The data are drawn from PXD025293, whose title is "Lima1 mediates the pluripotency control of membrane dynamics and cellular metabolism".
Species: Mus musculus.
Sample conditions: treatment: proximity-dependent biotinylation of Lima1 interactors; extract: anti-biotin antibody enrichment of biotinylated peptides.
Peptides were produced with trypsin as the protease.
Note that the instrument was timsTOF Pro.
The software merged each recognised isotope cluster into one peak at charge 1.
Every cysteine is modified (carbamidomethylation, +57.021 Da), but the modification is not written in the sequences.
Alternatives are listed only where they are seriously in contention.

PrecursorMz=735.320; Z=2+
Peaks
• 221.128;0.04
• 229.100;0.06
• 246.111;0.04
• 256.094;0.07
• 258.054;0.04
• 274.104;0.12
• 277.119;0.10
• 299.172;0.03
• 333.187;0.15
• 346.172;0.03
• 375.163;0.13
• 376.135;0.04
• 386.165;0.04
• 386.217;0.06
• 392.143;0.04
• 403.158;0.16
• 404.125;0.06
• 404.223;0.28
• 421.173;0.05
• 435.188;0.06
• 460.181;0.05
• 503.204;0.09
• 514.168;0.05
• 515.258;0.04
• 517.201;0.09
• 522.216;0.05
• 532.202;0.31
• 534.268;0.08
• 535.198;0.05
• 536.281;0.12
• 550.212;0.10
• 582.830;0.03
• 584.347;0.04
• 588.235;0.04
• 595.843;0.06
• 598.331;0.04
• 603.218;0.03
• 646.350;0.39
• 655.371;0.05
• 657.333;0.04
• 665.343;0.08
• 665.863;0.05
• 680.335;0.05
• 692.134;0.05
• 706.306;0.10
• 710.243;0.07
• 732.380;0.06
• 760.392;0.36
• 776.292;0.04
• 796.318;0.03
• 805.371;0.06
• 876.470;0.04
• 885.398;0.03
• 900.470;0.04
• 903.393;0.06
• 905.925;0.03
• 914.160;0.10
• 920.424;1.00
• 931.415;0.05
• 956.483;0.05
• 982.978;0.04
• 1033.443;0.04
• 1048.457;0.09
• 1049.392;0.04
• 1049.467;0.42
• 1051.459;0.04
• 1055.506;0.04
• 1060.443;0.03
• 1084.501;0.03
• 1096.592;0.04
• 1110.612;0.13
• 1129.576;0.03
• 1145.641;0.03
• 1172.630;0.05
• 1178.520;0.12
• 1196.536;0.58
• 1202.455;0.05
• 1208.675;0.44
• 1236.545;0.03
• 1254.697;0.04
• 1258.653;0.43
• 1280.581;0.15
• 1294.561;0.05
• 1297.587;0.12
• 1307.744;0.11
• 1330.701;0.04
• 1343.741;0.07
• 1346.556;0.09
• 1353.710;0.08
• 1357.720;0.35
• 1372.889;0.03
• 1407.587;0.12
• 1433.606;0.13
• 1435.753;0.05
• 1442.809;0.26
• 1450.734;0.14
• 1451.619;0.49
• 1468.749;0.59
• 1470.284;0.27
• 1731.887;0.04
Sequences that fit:
- N[Deamidated]GTFECNLEAGTR | 98%
Elemental formula: C59H92N18O24S; Bond coverage: 8 of 12; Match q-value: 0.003; Protein's organism: Mus musculus; Neutral mass: 1468.625 Da
Fragment annotation: y8 (920.424), y10 (1196.536), y9 (1049.467), y6 (646.350), y7 (760.392), b5-18 (532.202), y4 (404.223), b4-18 (403.158), y3 (333.187), y10-18 (1178.520), b3 (274.104), y11 (1297.587), internal FE (277.119), b5 (550.212), b3-18 (256.094), b6 (710.243), internal GTFE (435.188), internal ECN (404.125), y8-17 (903.393), y4-18 (386.217), b4 (421.173), a5 (522.216), a3 (246.111), b9-17 (1049.392), y5-18 (515.258)